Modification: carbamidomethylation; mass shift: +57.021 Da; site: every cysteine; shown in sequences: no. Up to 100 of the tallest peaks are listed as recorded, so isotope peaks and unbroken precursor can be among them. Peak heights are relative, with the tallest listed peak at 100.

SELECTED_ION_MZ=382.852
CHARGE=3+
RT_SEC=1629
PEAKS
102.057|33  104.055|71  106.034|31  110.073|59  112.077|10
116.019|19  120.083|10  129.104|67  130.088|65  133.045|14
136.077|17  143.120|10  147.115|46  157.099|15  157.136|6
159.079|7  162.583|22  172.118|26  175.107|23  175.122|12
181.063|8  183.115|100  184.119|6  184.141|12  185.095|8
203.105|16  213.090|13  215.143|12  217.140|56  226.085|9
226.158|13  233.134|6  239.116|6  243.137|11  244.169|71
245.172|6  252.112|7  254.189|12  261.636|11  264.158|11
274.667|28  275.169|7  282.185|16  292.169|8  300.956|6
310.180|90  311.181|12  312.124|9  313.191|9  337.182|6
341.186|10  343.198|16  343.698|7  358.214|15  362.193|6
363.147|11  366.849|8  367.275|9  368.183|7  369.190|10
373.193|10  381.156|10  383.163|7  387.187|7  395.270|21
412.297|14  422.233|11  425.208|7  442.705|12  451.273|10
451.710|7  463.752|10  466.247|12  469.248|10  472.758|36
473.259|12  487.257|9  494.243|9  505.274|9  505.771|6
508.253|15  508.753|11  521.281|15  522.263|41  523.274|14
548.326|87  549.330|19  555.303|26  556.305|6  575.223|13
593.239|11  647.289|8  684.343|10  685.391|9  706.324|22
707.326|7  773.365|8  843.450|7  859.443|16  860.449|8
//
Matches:
1) MLENHPDYK (very high)
Modifications: none
Elemental formula: C50H75N13O16S
Bond coverage: 7 of 8
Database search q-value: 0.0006
Precursor neutral mass: 1145.534 Da
Specificity: one end was not made by the enzyme
Order not fixed by the main ion series: N4-H5
Peaks accounted for: 102.057 [imm E], 104.055 [imm M], 110.073 [imm H], 129.104 [y1-18], 130.088 [y1-17], 136.077 [imm Y], 147.115 [y1], 217.140 [a2], 261.636 [y4^2], 292.169 [y2-18], 310.180 [y2], 311.181 [y2 isotope], 363.147 [ENH-18 internal], 381.156 [ENH internal], 387.187 [y6^2], 425.208 [y3], 442.705 [y7-18^2], 451.710 [y7^2], 494.243 [LENH internal], 508.253 [y8^2], 508.753 [y8^2 isotope], 522.263 [y4], 773.365 [y6]

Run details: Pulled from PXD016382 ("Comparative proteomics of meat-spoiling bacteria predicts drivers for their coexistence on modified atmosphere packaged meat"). Sample conditions: material: bacterial cells; medium: meat simulation medium; time: exponential growth phase. Digestion protease: trypsin. Spectra were acquired by HCD fragmentation; the instrument was Q Exactive HF-X.